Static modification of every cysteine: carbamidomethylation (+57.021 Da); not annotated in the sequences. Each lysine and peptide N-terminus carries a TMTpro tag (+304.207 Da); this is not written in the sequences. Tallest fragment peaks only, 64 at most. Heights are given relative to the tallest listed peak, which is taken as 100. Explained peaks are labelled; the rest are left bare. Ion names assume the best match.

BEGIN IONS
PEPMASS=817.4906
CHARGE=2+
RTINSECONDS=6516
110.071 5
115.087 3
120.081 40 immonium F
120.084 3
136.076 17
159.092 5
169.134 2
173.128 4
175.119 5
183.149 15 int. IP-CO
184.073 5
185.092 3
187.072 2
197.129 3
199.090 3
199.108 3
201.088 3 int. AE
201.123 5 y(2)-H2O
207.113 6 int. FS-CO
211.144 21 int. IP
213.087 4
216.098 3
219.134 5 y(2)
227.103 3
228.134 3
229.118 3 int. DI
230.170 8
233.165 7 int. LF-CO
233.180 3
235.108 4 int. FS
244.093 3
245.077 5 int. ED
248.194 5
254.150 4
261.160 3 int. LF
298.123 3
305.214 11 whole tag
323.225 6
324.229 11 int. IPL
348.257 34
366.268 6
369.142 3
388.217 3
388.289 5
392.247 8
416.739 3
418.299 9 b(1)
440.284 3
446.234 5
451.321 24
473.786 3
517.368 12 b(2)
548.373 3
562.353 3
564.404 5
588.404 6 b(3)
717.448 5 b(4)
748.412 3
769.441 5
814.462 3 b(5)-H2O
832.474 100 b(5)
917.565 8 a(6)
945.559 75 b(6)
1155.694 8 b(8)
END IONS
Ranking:
1. LVAEDIPLLFSL - 99%
Chemical formula: C72[13C]7H129N13[15N]2O21
Precursor error: +0.2 ppm
Intensity explained: 62%
Neutral mass: 1632.967 Da
Termini: one end was not made by the enzyme
Order not fixed by the main ion series: P7-L8, L9-F10, S11-L12

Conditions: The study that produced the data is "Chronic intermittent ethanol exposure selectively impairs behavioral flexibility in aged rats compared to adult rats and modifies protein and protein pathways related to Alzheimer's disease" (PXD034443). In terms of species, the sample is from Rattus norvegicus. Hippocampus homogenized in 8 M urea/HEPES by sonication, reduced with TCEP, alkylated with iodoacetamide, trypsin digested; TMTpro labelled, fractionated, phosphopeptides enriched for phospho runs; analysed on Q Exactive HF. Sample details: material: hippocampus; time: young adult (8 weeks old at start); tmt mix: ethanol gavage and water gavage rats; fraction: 10. The proteins had been digested by trypsin. The instrument in this experiment was Q Exactive HF.